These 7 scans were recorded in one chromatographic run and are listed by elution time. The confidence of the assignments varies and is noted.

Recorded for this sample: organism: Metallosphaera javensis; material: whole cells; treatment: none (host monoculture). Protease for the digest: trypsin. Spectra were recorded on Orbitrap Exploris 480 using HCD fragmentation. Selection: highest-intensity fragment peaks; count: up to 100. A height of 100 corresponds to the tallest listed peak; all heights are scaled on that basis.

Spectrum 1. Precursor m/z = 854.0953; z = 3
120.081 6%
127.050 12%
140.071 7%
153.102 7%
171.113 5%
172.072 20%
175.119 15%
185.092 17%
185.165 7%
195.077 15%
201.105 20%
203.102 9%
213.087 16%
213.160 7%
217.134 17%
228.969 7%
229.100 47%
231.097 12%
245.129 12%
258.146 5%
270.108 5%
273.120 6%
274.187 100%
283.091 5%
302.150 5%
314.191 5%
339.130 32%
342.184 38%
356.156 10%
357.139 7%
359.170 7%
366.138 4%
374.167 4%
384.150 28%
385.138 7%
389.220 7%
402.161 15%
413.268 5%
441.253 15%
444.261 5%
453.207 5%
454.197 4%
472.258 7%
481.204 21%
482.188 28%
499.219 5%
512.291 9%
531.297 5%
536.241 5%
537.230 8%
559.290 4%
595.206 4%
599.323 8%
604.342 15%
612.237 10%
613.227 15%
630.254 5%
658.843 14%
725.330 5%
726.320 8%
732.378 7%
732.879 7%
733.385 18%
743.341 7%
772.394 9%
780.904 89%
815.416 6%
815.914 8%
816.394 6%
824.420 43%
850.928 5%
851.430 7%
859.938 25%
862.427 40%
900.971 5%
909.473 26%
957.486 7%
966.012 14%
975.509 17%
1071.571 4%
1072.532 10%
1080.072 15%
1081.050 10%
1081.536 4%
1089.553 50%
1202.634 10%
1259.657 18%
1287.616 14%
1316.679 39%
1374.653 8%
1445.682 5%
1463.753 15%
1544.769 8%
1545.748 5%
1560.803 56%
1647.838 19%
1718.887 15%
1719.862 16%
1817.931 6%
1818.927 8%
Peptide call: ETGNPMIVASPFGGINIEES[Formyl]KDVK (confidence 85%)
Intensity explained: 74%
Peak annotations: 120.081 imm(F), 171.113 internal VA, 172.072 internal GN, 185.092 internal SP, 185.165 internal IV-CO, 201.105 internal PM-CO, 203.102 a2, 213.087 b2-H2O, 213.160 internal IV, 217.134 internal PF-CO, 229.100 internal PM, 231.097 b2, 245.129 internal PF, 258.146 internal VAS, 270.108 b3-H2O, 273.120 internal TGN, 302.150 internal PFG, 342.184 internal PMI, 374.167 a4, 384.150 b4-H2O, 385.138 b4-NH3, 402.161 b4, 441.253 internal PMIV, 472.258 internal PFGGI, 481.204 b5-H2O, 482.188 b5-NH3, 499.219 b5, 512.291 internal PMIVA, 599.323 internal PMIVAS, 604.342 y5, 613.227 b6-NH3, 630.254 b6, 658.843 y12^2, 725.330 b7-H2O, 726.320 b7-NH3, 732.378 y13^2, 732.879 y13^2+i, 733.385 y6, 743.341 b7, 772.394 y14-NH3^2, 780.904 y14^2, 815.416 y15-H2O^2, 815.914 y15-NH3^2, 824.420 y15^2, 850.928 y16-H2O^2, 851.430 y16-NH3^2, 859.938 y16^2, 862.427 y7, 900.971 y17-NH3^2, 909.473 y17^2, 957.486 y8-H2O, 966.012 y18^2, 975.509 y8, 1072.532 y9-NH3, 1080.072 y20^2, 1089.553 y9, 1202.634 y10, 1259.657 y11, 1316.679 y12, 1463.753 y13, 1560.803 y14, 1647.838 y15, 1718.887 y16, 1817.931 y17, 1818.927 y17+i

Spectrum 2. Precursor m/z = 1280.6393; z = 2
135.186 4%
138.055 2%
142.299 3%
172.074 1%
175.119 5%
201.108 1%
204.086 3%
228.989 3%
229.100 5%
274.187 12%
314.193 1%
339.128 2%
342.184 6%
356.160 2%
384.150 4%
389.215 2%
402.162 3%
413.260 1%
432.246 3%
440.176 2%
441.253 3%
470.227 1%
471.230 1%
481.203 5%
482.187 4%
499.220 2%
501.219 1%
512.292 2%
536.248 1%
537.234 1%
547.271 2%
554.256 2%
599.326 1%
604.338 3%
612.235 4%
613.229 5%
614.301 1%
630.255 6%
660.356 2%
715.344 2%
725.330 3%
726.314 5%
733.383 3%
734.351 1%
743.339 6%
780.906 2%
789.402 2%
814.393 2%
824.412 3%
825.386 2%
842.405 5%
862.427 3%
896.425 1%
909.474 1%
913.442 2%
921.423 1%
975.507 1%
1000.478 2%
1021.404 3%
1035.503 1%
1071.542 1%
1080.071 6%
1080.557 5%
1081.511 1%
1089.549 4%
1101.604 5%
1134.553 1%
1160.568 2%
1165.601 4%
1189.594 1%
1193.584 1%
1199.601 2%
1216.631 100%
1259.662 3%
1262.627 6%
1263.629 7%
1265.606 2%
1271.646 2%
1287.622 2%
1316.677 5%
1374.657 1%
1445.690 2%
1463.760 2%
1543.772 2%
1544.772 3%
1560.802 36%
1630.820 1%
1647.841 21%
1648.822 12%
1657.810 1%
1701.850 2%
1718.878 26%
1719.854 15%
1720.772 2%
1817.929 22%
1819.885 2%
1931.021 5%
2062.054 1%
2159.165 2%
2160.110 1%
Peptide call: ETGNPMIVASPFGGINIEES[Formyl]KDVK (confidence 80%)
Peak annotations: 172.074 internal GN, 201.108 internal PM-CO, 229.100 internal PM, 384.150 b4-H2O, 402.162 b4, 441.253 internal PMIV, 481.203 b5-H2O, 482.187 b5-NH3, 499.220 b5, 512.292 internal PMIVA, 599.326 internal PMIVAS, 604.338 y5, 612.235 b6-H2O, 613.229 b6-NH3, 630.255 b6, 725.330 b7-H2O, 726.314 b7-NH3, 733.383 y6, 743.339 b7, 780.906 y14^2, 824.412 y15^2, 825.386 b8-NH3, 842.405 b8, 862.427 y7, 896.425 b9-NH3, 909.474 y17^2, 913.442 b9, 975.507 y8, 1000.478 b10, 1071.542 y9-H2O, 1080.071 y20^2, 1089.549 y9, 1165.601 y22^2, 1259.662 y11, 1271.646 prec-H2O^2, 1316.677 y12, 1463.760 y13, 1543.772 y14-NH3, 1544.772 y14-NH3+i, 1560.802 y14, 1630.820 y15-NH3, 1647.841 y15, 1701.850 y16-NH3, 1718.878 y16, 1817.929 y17, 1931.021 y18, 2062.054 y19

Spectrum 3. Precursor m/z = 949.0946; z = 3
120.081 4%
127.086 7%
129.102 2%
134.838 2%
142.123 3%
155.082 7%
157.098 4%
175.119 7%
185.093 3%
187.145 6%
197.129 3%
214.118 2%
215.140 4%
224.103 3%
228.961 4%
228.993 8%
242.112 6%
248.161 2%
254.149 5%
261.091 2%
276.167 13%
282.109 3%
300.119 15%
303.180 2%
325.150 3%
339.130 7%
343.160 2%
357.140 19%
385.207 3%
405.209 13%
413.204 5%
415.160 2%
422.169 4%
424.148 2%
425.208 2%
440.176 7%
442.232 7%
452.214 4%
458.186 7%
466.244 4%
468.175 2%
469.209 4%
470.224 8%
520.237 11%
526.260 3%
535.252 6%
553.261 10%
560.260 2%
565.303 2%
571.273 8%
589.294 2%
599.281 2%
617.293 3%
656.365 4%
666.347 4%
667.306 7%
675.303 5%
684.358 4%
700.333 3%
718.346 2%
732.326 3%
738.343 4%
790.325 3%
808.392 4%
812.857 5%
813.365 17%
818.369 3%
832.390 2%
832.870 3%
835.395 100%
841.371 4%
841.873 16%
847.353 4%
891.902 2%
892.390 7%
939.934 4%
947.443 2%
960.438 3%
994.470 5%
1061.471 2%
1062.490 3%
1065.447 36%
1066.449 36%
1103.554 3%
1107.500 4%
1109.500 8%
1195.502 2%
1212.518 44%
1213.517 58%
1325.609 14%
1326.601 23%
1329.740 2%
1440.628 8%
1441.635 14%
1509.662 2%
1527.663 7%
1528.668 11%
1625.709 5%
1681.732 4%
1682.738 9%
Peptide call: MEEELKEAFPMADNVDWNEVYQR as its M+2 isotope (confidence 75%)
Peak annotations: 120.081 imm(F), 175.119 y1, 261.091 b2, 303.180 y2, 466.244 y3, 565.303 y4, 808.392 y6, 818.369 b14^2, 960.438 b8, 994.470 y7, 1066.449 b18-H2O^2, 1107.500 b9, 1109.500 y8

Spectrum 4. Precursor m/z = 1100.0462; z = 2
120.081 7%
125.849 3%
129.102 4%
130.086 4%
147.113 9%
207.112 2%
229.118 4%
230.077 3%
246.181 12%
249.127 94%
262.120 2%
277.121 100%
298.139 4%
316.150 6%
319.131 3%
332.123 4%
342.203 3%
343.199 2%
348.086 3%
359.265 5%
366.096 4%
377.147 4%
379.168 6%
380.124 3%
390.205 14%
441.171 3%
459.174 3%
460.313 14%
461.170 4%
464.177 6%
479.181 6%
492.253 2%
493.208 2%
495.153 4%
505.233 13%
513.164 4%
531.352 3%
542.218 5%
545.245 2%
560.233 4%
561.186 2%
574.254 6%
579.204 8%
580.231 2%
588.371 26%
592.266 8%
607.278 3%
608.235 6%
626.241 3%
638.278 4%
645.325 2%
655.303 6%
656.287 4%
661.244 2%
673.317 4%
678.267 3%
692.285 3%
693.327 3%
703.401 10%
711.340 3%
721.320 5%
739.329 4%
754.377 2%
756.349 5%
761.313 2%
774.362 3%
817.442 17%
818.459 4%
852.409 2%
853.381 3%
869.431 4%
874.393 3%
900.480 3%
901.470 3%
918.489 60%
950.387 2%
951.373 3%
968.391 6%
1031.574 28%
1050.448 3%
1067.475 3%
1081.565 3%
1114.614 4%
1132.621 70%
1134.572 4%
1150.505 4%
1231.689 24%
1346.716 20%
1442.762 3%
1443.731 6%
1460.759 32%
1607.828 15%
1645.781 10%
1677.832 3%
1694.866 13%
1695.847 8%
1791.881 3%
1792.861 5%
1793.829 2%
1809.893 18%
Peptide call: M[Dioxidation]LIDSFNDVTITNDGATIVK (confidence 85%)
Intensity explained: 80%
Peak annotations: 120.081 imm(F), 129.102 y1-H2O, 130.086 y1-NH3, 147.113 y1, 229.118 internal ID, 230.077 internal ND, 246.181 y2, 249.127 a2, 262.120 internal FN, 277.121 b2, 298.139 internal IDS-H2O, 316.150 internal IDS, 342.203 internal LID, 343.199 internal GATI, 359.265 y3, 377.147 internal FND, 390.205 b3, 460.313 y4, 464.177 internal DSFN, 505.233 b4, 531.352 y5, 574.254 b5-H2O, 588.371 y6, 592.266 b5, 703.401 y7, 711.340 a6, 721.320 b6-H2O, 739.329 b6, 817.442 y8, 853.381 b7, 900.480 y9-H2O, 901.470 y9-NH3, 918.489 y9, 950.387 b8-H2O, 951.373 b8-NH3, 1031.574 y10, 1050.448 b9-NH3, 1067.475 b9, 1114.614 y11-H2O, 1132.621 y11, 1150.505 b10-H2O, 1231.689 y12, 1346.716 y13, 1443.731 y14-NH3, 1460.759 y14, 1607.828 y15, 1677.832 y16-NH3, 1694.866 y16, 1791.881 y17-H2O, 1792.861 y17-NH3, 1809.893 y17

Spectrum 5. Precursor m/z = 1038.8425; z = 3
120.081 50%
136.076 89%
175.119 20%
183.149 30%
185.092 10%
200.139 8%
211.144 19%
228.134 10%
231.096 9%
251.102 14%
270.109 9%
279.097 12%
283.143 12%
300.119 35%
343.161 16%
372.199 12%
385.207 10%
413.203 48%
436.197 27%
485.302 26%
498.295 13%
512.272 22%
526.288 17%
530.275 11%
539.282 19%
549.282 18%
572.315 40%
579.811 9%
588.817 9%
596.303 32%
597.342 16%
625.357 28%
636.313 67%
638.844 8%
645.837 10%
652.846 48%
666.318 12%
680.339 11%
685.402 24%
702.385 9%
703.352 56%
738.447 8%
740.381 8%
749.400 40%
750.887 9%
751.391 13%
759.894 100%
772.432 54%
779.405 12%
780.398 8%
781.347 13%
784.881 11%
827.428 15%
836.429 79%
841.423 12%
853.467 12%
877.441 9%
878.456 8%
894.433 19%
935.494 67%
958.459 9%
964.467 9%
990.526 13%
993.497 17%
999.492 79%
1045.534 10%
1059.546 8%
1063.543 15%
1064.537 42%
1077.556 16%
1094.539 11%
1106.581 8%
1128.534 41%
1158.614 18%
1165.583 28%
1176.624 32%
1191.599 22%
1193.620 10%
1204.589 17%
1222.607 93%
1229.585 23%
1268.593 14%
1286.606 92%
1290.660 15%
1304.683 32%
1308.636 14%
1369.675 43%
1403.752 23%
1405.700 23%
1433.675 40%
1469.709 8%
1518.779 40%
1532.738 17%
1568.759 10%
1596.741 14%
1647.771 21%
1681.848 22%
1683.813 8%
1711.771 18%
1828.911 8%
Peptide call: LPSDLVIDHSVQVDYFGTEYSLS[Formyl]LNM[Oxidation]K (confidence 85%)
Intensity explained: 56%
Peak annotations: 120.081 imm(F), 136.076 imm(Y), 183.149 a2, 185.092 internal PS, 200.139 internal VQ-CO, 211.144 b2, 228.134 internal VQ, 231.096 internal TE, 251.102 internal YS, 279.097 internal DY, 300.119 internal PSD, 343.161 internal QVD, 385.207 a4, 413.203 b4, 498.295 a5, 512.272 internal PSDLV, 526.288 b5, 530.275 b10-H2O^2, 539.282 b10^2, 579.811 b11-H2O^2, 588.817 b11^2, 625.357 b6, 652.846 b12^2, 702.385 b13^2, 738.447 b7, 750.887 b14-H2O^2, 751.391 b14-NH3^2, 759.894 b14^2, 836.429 y7, 841.423 b15^2, 853.467 b8, 990.526 b9, 999.492 y8, 1059.546 b10-H2O, 1077.556 b10, 1128.534 y9, 1158.614 b11-H2O, 1165.583 y10-CH4SO, 1176.624 b11, 1229.585 y10, 1268.593 y11-H2O, 1286.606 y11, 1304.683 b12, 1403.752 b13, 1433.675 y12, 1518.779 b14, 1532.738 y13-CH4SO, 1596.741 y13, 1681.848 b15, 1711.771 y14, 1828.911 b16

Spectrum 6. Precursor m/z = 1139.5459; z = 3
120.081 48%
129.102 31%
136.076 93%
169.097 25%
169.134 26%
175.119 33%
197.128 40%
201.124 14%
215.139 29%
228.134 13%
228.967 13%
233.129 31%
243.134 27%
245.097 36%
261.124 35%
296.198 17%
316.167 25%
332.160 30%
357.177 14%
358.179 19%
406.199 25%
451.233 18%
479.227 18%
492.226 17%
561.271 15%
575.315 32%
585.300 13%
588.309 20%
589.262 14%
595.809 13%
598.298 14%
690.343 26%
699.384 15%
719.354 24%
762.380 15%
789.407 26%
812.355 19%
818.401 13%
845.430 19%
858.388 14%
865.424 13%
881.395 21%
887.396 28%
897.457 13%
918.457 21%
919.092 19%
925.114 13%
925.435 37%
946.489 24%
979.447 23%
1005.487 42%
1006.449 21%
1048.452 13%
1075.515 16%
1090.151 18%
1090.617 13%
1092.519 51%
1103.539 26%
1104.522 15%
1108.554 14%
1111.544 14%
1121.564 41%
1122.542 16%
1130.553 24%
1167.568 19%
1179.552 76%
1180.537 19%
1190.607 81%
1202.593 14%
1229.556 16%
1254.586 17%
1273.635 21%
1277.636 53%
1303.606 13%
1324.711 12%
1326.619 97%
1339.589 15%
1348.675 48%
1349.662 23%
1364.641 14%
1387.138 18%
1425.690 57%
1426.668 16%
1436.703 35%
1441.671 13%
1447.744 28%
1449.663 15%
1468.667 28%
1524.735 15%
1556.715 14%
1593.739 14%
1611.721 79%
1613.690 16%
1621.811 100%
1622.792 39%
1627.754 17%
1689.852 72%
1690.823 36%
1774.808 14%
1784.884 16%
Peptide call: EIYLSAMMDRETGNPM[Oxidation]IVASPFGGINIEESK as its M+1 isotope (confidence 75%)
Peak annotations: 120.081 imm(F), 129.102 y1-H2O, 136.076 imm(Y), 215.139 a2, 228.134 internal GGI, 243.134 b2, 332.160 internal SPF, 357.177 internal NIE, 358.179 internal PM[Oxidation]I, 406.199 b3, 492.226 y4, 588.309 b5-H2O, 595.809 y11^2, 719.354 y6, 845.430 y16-H2O^2, 946.489 y9, 1103.539 y21^2, 1104.522 b20-H2O^2, 1190.607 y11, 1277.636 y12, 1339.589 b11, 1348.675 y13, 1447.744 y14, 1611.721 b14, 1689.852 y16-H2O, 1690.823 y16-NH3

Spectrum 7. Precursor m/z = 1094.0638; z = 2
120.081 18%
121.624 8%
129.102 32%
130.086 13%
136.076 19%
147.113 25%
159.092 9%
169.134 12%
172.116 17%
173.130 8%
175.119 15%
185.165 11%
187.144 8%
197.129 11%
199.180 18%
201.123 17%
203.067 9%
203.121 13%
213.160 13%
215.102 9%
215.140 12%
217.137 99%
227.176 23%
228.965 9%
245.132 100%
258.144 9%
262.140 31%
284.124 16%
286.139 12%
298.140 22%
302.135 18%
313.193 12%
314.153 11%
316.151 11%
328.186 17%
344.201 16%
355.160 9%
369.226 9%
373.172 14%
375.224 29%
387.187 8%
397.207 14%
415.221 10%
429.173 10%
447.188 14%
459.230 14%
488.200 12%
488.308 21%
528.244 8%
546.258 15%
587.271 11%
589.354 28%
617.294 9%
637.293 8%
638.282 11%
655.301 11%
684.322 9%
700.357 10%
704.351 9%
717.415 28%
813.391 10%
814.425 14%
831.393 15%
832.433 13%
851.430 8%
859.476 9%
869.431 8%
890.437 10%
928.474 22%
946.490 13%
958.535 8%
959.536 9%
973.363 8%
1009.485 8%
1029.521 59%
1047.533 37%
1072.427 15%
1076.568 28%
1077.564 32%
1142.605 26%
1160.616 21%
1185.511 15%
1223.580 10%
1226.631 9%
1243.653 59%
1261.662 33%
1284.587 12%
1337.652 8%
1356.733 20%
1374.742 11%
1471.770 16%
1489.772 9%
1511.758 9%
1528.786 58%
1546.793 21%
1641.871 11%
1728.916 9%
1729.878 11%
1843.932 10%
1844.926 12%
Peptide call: unassigned